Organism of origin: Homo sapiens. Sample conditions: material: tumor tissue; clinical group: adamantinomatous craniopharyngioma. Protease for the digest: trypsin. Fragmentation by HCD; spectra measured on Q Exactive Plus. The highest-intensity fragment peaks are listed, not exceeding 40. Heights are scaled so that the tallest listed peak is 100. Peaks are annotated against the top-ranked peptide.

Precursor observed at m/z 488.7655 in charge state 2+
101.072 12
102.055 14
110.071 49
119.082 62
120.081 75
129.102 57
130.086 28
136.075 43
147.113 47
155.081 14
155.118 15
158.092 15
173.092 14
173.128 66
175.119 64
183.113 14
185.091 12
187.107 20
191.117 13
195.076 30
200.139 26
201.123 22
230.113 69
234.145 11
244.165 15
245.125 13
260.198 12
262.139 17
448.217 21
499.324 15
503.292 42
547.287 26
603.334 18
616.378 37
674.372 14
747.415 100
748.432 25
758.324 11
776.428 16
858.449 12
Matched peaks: 101.072 imm Q; 158.092 y1-17; 175.119 y1; 230.113 b2; 503.292 y4; 616.378 y5; 747.415 y6; 858.449 y7-17
Leading candidate: TQMITINR
Probability correct: 99%
Modifications: none | Molecular formula: C40H73N13O13S | Theoretical neutral mass: 975.5172 Da | Explained intensity: 30% | From protein: Cell division cycle and apoptosis regulator protein 1 (CCAR1, Q8IX12) | Position in protein: 916-923 | Protein's organism: Homo sapiens | Neutral mass: 975.516 Da | Order not fixed by the main ion series: T1-Q2, T5-N7